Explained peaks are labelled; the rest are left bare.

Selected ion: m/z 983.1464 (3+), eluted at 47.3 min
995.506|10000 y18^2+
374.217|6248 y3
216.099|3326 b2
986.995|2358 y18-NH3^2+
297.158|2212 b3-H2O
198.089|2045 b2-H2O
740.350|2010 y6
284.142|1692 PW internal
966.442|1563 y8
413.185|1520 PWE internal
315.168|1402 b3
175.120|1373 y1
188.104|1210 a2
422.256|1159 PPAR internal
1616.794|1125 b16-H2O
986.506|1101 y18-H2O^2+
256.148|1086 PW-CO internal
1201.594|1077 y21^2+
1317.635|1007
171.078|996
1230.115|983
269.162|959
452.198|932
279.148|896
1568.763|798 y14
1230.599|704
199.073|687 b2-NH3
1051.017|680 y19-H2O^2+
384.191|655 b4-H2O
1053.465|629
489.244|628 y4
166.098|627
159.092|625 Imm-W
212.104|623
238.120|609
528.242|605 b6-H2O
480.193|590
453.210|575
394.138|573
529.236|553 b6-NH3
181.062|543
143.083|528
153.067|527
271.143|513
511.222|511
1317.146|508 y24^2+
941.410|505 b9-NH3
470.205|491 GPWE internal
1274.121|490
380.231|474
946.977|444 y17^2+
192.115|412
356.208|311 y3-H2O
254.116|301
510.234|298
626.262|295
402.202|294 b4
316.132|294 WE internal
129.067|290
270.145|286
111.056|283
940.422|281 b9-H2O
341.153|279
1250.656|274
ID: NTVSSGPWEPPARPGTLFSPENHDQAR [firm]
Modifications: none
Elemental formula: C128H191N39O42
Theoretical neutral mass: 2946.4009 Da
Mass error: +5.6 ppm
Share of listed intensity explained: 75%
Cleavages seen: 12 of 26
Species: Homo sapiens
Order not shown by the fragments: N1-T2, S5-G6, P7-E9, P11-R13, P14-S19, P20-E21, N22-H23, Q25-A26

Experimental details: Organism: Homo sapiens. Cleavage enzyme: trypsin. Fragmentation by HCD.